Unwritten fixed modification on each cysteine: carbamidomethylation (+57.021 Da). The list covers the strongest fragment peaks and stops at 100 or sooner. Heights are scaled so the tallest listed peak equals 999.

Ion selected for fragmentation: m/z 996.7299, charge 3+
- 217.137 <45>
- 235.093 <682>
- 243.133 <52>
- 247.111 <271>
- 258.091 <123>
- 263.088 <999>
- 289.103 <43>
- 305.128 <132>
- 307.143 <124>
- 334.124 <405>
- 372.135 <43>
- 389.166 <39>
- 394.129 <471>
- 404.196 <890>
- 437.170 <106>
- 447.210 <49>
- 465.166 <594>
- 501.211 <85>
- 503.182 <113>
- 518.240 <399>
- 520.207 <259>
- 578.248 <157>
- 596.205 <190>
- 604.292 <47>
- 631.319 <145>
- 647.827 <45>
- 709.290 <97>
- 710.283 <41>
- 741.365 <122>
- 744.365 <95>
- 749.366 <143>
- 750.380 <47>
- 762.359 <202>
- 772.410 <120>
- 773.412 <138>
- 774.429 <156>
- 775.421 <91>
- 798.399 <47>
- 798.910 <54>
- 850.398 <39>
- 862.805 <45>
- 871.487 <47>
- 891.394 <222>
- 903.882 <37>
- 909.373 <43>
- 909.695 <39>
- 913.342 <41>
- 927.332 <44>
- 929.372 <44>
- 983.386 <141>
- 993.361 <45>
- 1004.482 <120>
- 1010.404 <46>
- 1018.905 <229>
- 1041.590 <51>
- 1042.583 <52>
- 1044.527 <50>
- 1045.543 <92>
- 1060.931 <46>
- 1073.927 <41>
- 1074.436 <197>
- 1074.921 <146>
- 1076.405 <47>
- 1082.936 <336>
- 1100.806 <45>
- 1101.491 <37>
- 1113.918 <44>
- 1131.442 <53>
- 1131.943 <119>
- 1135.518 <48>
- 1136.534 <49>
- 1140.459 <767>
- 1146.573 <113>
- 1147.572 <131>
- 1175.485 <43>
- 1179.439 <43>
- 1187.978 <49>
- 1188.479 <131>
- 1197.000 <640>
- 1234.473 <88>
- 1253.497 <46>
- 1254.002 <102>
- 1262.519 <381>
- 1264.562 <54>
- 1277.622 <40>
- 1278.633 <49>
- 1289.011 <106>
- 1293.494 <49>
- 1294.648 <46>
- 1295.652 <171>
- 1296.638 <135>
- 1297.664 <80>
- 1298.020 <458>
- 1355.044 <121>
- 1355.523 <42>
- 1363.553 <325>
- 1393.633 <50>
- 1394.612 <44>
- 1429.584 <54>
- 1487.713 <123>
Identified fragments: 263.088 b2; 404.196 y3; 1140.459 y19²⁺; 235.093 a2; 1197.000 y20²⁺; 465.166 b4; 394.129 b3; 1298.020 y22²⁺; 334.124 internal MMA; 518.240 y4; 1262.519 y21²⁺; 1082.936 y18²⁺; 1363.553 y23²⁺; 1018.905 y17²⁺; 891.394 y7; 762.359 y6; 1074.436 y18-NH3²⁺; 596.205 b5; 631.319 y5; 983.386 y16²⁺; 1188.479 y20-NH3²⁺; 307.143 y2; 258.091 internal PC; 1355.044 y23-NH3²⁺; 1004.482 y8; 1131.943 y19-NH3²⁺; 1289.011 y22-H2O²⁺; 437.170 a4; 1254.002 y21-NH3²⁺; 709.290 b6; 501.211 y4-NH3; 1264.562 y10; 1131.442 y19-H2O²⁺; 243.133 internal LE; 1187.978 y20-H2O²⁺; 447.210 internal MAMI; 1135.518 y9; 1010.404 y17-NH3²⁺; 1253.497 y21-H2O²⁺; 909.373 y23³⁺; 372.135 internal NPC; 1073.927 y18-H2O²⁺
Candidate: MMMAMIDQACSSTVEEMLEMLNPCK + a calcium ion in place of two protons (+37.947 Da) (site open) (strong)
Neutral mass: 2987.168 Da

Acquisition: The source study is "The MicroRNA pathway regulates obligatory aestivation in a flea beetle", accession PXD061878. Species: Psylliodes chrysocephalus. Experimental condition: material: whole body, adult females (pool of 4). Proteolysis: trypsin. Tandem mass spectra were obtained on Q Exactive by means of HCD fragmentation.